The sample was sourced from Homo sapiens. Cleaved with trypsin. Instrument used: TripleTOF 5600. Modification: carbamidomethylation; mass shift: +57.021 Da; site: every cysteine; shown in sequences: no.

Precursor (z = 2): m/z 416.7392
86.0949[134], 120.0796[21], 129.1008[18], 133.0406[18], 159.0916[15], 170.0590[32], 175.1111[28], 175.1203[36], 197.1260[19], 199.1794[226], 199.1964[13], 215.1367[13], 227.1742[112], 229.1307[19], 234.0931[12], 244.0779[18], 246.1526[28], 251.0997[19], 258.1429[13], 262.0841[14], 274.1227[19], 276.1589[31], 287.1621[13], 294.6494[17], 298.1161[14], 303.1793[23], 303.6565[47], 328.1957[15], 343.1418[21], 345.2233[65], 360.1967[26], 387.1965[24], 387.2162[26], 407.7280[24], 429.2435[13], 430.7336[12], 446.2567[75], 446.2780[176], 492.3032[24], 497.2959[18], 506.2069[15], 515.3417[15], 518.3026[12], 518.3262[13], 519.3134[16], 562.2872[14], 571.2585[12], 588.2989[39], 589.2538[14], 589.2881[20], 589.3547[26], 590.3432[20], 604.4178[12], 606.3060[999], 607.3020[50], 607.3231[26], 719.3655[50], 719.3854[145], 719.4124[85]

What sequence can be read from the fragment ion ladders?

The precursor, m/z 416.7392 with charge state 2+, has neutral mass 831.464 Da.

y ions read from the C-terminal end; the starting point is water plus a proton (19.018):
y1 175.1203: +156.1025 = R
y2 246.1526: +71.0323 = A
y3 345.2233: +99.0707 = V
y4 446.2780: +101.0547 = T
y5 606.3060: +160.0280 = C(+57.02)
y6 719.3854: +113.0794 = L/I
Gap from the last y ion to MH+: 113.09 = L/I

LLCTVAR, calculated mass 831.464 Da, is the peptide that was matched. Note that the steps do not separate L from I.

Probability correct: 99%
Explained peaks: {"175.1203": "y1", "246.1526": "y2", "345.2233": "y3", "446.2780": "y4", "606.3060": "y5", "303.6565": "y5++", "719.3854": "y6", "360.1967": "y6++", "227.1742": "b2", "229.1307": "y2-NH3", "328.1957": "y3-NH3", "429.2435": "y4-NH3", "588.2989": "y5-H2O", "294.6494": "y5-H2O++", "199.1794": "a2", "407.7280": "precursor-H2O++", "262.0841": "internal CT", "274.1227": "internal LC", "86.0949": "immonium L/I"}